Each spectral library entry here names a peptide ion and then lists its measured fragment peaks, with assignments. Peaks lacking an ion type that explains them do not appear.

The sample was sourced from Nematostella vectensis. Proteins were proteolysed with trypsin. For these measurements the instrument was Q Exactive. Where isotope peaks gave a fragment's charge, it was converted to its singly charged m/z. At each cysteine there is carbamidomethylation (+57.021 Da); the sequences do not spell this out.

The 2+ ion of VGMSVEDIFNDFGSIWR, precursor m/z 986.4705
157.0971 / 0.10 = b2
159.1127 / 0.05 = SV-CO internal
175.1188 / 0.14 = y1
187.1070 / 0.05 = SV internal
357.1582 / 0.25 = b4-H2O
361.1988 / 0.09 = y2
431.1747 / 0.06 = SVED internal
456.2235 / 0.09 = b5-H2O
618.3334 / 0.12 = y5
700.3037 / 0.06 = b7-H2O
765.4023 / 0.35 = y6
880.4260 / 0.15 = y7
994.4710 / 0.46 = y8
1141.5420 / 0.81 = y9
1254.6304 / 0.33 = y10
1369.6523 / 0.46 = y11
1498.6958 / 1.00 = y12
1597.7704 / 0.07 = y13
Est. probability: 0.99

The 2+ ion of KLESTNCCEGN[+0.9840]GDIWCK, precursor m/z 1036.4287
147.1128 / 0.11 = y1
159.0917 / 0.37 = immonium W
242.1833 / 0.07 = b2
289.1329 / 0.12 = y2-H2O
307.1434 / 1.00 = y2
347.1157 / 0.13 = WC internal
371.2286 / 0.12 = b3
493.2228 / 0.86 = y3
606.3064 / 0.51 = y4
778.3553 / 0.54 = y6
950.4051 / 0.27 = y8
1122.4563 / 0.13 = b9
1239.4866 / 0.09 = y10
1294.5035 / 0.24 = b11
1466.5575 / 0.27 = b13
1579.6375 / 0.10 = b14
Est. probability: 0.99

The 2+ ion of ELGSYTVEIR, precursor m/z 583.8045
84.0450 / 0.13 = immonium E-H2O
86.0970 / 0.71 = immonium L/I
102.0554 / 0.08 = a1
117.0661 / 0.09 = GS-CO internal
136.0757 / 1.00 = immonium Y
145.0611 / 0.05 = GS internal
158.0919 / 0.02 = y1-NH3
173.1288 / 0.03 = TV-CO internal
175.1191 / 0.24 = y1
201.1235 / 0.03 = TV internal
215.1389 / 0.47 = a2
225.1229 / 0.17 = b2-H2O
243.1337 / 0.10 = b2
288.2036 / 0.17 = y2
369.1776 / 0.11 = b4-H2O
417.2478 / 0.11 = y3
516.3161 / 0.17 = y4
617.3627 / 0.36 = y5
780.4239 / 0.17 = y6
867.4620 / 0.05 = y7
924.4786 / 0.46 = y8
Est. probability: 0.99

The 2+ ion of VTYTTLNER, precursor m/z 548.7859
84.0449 / 0.08 = immonium E-H2O
86.0970 / 0.19 = immonium L/I
87.0558 / 0.05 = immonium N
102.0553 / 0.04 = immonium E
136.0757 / 1.00 = immonium Y
158.0923 / 0.03 = y1-NH3
173.1286 / 0.61 = a2
175.1191 / 0.22 = y1
183.1128 / 0.11 = b2-H2O
201.1234 / 0.47 = b2
237.1229 / 0.32 = TY-CO internal
247.1075 / 0.05 = TY-H2O internal
265.1183 / 0.17 = TY internal
304.1617 / 0.04 = y2
346.1757 / 0.10 = b3-H2O
418.2049 / 0.12 = y3
531.2892 / 0.18 = y4
632.3365 / 0.44 = y5
733.3840 / 0.64 = y6
878.4346 / 0.18 = y7-H2O
896.4457 / 0.77 = y7
979.4832 / 0.11 = y8-H2O
997.4916 / 0.15 = y8
Est. probability: 0.99